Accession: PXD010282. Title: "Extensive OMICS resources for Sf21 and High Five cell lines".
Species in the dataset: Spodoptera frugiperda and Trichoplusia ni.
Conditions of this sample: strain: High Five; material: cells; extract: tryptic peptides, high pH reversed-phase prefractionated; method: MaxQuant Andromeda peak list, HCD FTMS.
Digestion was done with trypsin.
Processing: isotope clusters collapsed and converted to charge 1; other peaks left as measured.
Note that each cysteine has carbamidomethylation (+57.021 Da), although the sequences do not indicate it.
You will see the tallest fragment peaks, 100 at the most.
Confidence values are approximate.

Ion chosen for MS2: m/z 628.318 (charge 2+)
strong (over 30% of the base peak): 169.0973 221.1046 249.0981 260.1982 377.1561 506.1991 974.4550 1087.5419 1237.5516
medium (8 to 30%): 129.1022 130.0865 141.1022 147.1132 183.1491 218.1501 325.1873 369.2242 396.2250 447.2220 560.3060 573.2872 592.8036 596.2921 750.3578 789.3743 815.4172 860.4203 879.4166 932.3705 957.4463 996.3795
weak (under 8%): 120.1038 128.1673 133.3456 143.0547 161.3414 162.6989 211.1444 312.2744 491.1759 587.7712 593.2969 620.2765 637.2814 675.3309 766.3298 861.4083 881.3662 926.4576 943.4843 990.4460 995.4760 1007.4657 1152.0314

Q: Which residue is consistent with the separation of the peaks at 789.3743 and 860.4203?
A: gap=71.0460; residue=alanine (A); residue mass=71.0371

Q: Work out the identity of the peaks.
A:
mz,ion
147.1132,y1+
218.1501,y2+
447.2220,y4+
560.3060,y5+
675.3309,y6+
789.3743,y7+
860.4203,y8+
974.4550,y9+
1087.5419,y10+
592.8036,y11++
169.0973,b2+
396.2250,b4+
129.1022,y1-H2O+
130.0865,y1-NH3+
141.1022,a2+
183.1491,internal PI-CO
211.1444,internal PI
325.1873,internal PIN

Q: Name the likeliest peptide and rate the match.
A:
1. APINANDINDAK (0.99)

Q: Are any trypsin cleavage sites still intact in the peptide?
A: None were missed.

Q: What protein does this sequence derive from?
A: Purine nucleoside phosphorylase (LOC118272792, A0A9R0EMQ3, Spodoptera frugiperda), residues 2 to 13 (shared; other genes: 1).

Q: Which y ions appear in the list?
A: y1, y2, y4, y5, y6, y7, y8, y9, y10 and y11.

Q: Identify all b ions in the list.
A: b2 and b4.